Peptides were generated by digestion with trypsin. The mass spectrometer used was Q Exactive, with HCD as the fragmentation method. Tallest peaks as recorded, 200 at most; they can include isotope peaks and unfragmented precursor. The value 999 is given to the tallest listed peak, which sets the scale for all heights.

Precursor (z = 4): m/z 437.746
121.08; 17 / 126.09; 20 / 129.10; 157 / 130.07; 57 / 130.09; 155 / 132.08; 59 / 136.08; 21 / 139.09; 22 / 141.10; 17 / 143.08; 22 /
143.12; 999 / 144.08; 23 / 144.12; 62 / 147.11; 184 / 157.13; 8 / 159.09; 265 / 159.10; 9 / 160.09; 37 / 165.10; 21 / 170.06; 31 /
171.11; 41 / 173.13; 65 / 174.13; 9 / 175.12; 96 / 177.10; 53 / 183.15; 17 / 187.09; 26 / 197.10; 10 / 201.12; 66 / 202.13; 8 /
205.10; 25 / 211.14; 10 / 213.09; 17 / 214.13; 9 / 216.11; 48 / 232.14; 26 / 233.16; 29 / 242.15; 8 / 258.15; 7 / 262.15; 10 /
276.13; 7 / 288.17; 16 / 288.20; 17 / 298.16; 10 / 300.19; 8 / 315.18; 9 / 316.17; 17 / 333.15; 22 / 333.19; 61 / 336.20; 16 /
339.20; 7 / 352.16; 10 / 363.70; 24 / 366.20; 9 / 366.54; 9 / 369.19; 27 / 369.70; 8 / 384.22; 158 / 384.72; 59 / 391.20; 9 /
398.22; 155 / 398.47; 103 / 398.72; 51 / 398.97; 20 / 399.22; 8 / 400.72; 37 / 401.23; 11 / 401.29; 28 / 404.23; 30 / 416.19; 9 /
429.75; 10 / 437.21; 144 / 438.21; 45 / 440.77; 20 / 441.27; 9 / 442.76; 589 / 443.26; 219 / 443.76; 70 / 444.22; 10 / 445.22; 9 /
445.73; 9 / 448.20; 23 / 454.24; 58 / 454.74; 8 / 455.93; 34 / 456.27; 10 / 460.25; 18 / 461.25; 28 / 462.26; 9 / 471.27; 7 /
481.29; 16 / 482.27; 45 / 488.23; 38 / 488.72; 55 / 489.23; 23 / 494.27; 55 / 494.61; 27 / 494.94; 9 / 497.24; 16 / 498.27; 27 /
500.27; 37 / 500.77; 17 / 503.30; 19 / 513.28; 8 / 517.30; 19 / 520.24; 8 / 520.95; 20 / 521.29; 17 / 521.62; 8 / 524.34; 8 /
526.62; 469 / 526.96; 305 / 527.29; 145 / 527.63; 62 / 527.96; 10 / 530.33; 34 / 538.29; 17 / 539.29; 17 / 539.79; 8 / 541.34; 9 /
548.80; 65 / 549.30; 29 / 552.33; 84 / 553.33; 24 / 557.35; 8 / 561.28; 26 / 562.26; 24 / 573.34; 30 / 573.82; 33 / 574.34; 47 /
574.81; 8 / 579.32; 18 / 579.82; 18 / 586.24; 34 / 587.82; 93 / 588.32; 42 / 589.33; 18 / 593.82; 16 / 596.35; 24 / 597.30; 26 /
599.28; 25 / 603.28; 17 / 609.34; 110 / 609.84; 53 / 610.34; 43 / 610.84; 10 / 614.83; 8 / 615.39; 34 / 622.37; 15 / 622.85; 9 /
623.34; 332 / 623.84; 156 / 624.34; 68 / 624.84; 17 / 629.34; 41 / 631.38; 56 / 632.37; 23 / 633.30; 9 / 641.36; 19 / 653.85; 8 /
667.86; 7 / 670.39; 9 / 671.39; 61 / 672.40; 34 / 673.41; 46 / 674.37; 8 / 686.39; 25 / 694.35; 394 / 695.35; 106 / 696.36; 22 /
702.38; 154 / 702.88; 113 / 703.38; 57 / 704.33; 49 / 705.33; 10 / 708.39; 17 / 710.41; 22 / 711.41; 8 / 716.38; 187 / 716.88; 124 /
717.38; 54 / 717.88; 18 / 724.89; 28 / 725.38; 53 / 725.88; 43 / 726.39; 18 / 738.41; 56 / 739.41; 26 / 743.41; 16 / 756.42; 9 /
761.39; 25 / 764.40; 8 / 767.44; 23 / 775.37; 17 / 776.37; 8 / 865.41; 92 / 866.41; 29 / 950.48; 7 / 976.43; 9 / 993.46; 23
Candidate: [Carbamidomethyl]-IPDRLPDGRPAVAWK
Probability: 0.80
Other contenders: anything else, 0.20
Peaks accounted for: y1-H2O at 129.10, y1-NH3 at 130.09, a1 at 143.12, a1 isotope at 144.12, y1 at 147.11, imm(W) at 159.09, imm(W) isotope at 160.09, b1 at 171.11, internal LP-CO at 183.15, internal LP at 211.14, internal PD at 213.09, internal GR at 214.13, internal AVA at 242.15, y2-H2O at 315.18, y2-NH3 at 316.17, y2 at 333.19, y6++ at 336.20, internal PAVA at 339.20, y10+++ at 366.20, y10+++ isotope at 366.54, internal PDR at 369.19, y3 at 404.23, y8++ at 442.76, y8++ isotope at 443.26, y8++ 2nd isotope at 443.76, y12+++ at 455.93, y12+++ isotope at 456.27, internal PDRL at 482.27, y13+++ at 494.27, y13+++ isotope at 494.61, y13+++ 2nd isotope at 494.94, y9++ at 500.27, y9++ isotope at 500.77, y4 at 503.30, y14+++ at 526.62, y14+++ isotope at 526.96, y14+++ 2nd isotope at 527.29, y14+++ 3rd isotope at 527.63, y10++ at 548.80, y10++ isotope at 549.30, y5 at 574.34, b10++ at 587.82, b10++ isotope at 588.32, b11-NH3++ at 614.83, b11++ at 623.34, b11++ isotope at 623.84, b11++ 2nd isotope at 624.34, b11++ 3rd isotope at 624.84, y6 at 671.39, internal PDRLPD at 694.35, internal PDRLPD isotope at 695.35, internal PDRLPD 2nd isotope at 696.36, b13++ at 708.39